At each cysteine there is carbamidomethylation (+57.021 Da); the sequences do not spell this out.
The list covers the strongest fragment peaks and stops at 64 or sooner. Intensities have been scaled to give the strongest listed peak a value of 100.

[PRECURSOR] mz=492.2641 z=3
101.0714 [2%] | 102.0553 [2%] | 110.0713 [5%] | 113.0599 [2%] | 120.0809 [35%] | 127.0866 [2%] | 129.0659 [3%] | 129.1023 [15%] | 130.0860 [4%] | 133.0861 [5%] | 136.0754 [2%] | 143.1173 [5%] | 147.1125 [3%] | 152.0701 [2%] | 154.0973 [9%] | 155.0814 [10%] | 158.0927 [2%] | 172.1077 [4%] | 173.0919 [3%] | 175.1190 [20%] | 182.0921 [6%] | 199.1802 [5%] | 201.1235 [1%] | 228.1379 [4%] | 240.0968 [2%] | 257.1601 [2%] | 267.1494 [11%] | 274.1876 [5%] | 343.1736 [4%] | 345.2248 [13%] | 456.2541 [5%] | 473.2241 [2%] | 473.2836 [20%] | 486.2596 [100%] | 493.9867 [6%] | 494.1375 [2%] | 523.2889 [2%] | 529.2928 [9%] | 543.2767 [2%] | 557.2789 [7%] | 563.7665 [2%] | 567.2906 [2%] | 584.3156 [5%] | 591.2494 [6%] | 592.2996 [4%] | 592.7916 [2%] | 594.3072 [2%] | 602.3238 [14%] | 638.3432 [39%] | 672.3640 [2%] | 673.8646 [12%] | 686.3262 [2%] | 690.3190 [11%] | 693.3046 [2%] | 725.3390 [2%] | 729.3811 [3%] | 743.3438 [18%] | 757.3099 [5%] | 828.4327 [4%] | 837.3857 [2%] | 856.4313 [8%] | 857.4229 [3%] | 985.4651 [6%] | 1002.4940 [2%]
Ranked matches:
  QAAFREGLEQAVR - 0.99
Modified residues: none
Calculated monoisotopic mass: 1473.7688 Da
Mass error: +1.1 ppm
Cleavages seen: 8 of 12
Protein match: Putative hydroxypyruvate isomerase (HYI, Q5T013)
Location: 83-95
Order not fixed by the main ion series: A3-F4, R5-L8
Fragment assignments:
101.0714 a1+
102.0553 Imm-E
120.0809 Imm-F
158.0927 y1-NH3+
172.1077 a2+
175.1190 y1+
182.0921 b2-H2O+
257.1601 y2-NH3+
274.1876 y2+
343.1736 b6-H2O++
345.2248 y3+
456.2541 y4-NH3+
473.2836 y4+
486.2596 precursor-H2O+++
529.2928 y9++
557.2789 b5-NH3+
584.3156 y5-H2O+
592.2996 b11-H2O++
592.7916 b11-NH3++
594.3072 y10-NH3++
602.3238 y5+
638.3432 y11++
673.8646 y12++
686.3262 b6-NH3+
743.3438 b7-NH3+
856.4313 b8-NH3+
985.4651 b9-NH3+
1002.4940 b9+

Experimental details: organism=Homo sapiens. Enzyme used for proteolysis: trypsin. The technique used to fragment the peptides was HCD.